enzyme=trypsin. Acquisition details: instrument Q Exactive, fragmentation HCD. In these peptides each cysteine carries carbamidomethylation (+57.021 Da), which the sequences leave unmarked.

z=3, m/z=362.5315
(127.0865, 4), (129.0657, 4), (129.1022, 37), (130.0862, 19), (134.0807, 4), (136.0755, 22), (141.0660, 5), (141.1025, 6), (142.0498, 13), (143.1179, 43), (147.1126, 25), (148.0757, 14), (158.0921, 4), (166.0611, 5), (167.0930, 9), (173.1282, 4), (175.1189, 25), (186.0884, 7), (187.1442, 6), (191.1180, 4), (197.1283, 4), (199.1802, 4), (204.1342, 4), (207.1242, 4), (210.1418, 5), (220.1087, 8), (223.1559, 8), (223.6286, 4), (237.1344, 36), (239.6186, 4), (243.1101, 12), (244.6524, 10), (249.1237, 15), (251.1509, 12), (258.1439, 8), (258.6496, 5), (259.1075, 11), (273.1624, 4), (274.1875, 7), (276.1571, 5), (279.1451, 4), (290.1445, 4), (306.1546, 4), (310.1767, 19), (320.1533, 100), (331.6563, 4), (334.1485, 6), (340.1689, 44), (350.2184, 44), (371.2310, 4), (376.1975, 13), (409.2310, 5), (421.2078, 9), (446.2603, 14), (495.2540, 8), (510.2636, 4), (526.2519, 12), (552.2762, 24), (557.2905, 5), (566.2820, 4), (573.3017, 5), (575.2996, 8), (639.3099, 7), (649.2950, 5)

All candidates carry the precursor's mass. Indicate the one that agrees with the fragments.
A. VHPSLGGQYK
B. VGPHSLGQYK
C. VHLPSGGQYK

It is C, VHLPSGGQYK. How many b and y ions does each candidate match? 5 for A, 3 for B and 7 for C.

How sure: very strong, 99%
Fragment ions: 129.1022 (y(1)-H2O); 130.0862 (y(1)-NH3); 136.0755 (imm Y); 147.1126 (y(1)); 158.0921 (int. GQ-CO); 186.0884 (int. GQ); 223.1559 (int. HL-CO); 237.1344 (b(2)); 239.6186 (y(4)-NH3^2); 243.1101 (int. GGQ); 251.1509 (int. HL); 258.6496 (b(5)-H2O^2); 310.1767 (y(2)); 350.2184 (b(3)); 421.2078 (y(3)-NH3); 495.2540 (y(4)); 552.2762 (y(5)); 639.3099 (y(6))